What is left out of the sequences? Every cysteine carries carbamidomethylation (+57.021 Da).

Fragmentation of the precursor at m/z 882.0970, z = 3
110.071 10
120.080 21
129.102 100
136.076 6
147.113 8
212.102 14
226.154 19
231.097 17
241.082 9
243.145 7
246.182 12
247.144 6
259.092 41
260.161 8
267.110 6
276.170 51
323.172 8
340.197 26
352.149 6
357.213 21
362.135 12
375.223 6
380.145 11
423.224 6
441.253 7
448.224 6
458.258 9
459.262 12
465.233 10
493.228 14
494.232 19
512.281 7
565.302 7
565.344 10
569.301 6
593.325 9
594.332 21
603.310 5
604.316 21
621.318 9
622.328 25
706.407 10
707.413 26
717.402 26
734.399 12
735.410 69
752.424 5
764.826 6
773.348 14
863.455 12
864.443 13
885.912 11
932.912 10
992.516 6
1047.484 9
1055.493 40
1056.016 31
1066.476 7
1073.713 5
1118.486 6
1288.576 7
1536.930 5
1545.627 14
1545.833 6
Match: EEFKPN[+0.9840]KPKPCGLCNQFGHEVK (0.80) or EEFKPNKPKPCGLCNQFGHEVK with an M+1 precursor (0.10)
A deamidated peptide is hard to tell from a heavier isotope of the unmodified one.
Source protein: 5'-3' exoribonuclease 2 (XRN2, Q9H0D6) | Measured neutral mass: 2643.269 Da
Fragment ions (best match): 110.071 (H immonium), 120.080 (F immonium), 129.102 (y(1)-H2O), 147.113 (y(1)), 231.097 (a(2)), 241.082 (b(2)-H2O), 246.182 (y(2)), 259.092 (b(2)), 357.213 (y(3)-H2O), 375.223 (y(3)), 512.281 (y(4)), 569.301 (y(5)), 764.826 (y(13)-NH3++), 773.348 (y(13)++), 885.912 (y(15)++), 1047.484 (y(18)-NH3++), 1056.016 (y(18)++), 1118.486 (y(9))

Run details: Derived from Homo sapiens. Sample conditions: clinical group: histologically normal; time: adult; material: ovary; extract: basic reversed-phase peptide fractionation; method: basic reversed-phase fractionation, LTQ Orbitrap Elite; fraction: 05. The peptides come from proteins digested with trypsin. Peptides were fragmented with HCD.